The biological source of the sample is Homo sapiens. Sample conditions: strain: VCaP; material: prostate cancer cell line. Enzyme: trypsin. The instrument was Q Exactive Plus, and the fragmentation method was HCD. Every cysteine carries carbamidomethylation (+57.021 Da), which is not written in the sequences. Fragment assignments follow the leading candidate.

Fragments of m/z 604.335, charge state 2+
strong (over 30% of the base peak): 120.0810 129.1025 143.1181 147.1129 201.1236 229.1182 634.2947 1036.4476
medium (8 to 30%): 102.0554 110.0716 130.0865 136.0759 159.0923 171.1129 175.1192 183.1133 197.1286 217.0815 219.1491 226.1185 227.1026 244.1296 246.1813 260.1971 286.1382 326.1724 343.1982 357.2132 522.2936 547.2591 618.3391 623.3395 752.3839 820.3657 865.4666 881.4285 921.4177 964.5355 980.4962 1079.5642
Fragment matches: 147.11 [y1]; 246.18 [y2]; 522.29 [y4]; 623.34 [y5]; 752.38 [y6]; 865.47 [y7]; 964.54 [y8]; 1079.56 [y9]; 244.13 [b2]; 343.20 [b3]; 129.10 [y1-H2O]; 130.09 [y1-NH3]; 357.21 [y3-H2O]; 226.12 [b2-H2O]; 227.10 [b2-NH3]; 326.17 [b3-NH3]; 102.06 [Imm-E]; 120.08 [Imm-F]
Possible sequences:
  KDVLETFT(fo)VK | 85%
Mods: formylation on T8; Formula: C55H90N12O18; Monoisotopic mass: 1206.6496 Da; Bond coverage: 8 of 9; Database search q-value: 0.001; Protein: CD9 antigen (CD9, P21926); Location: 170-179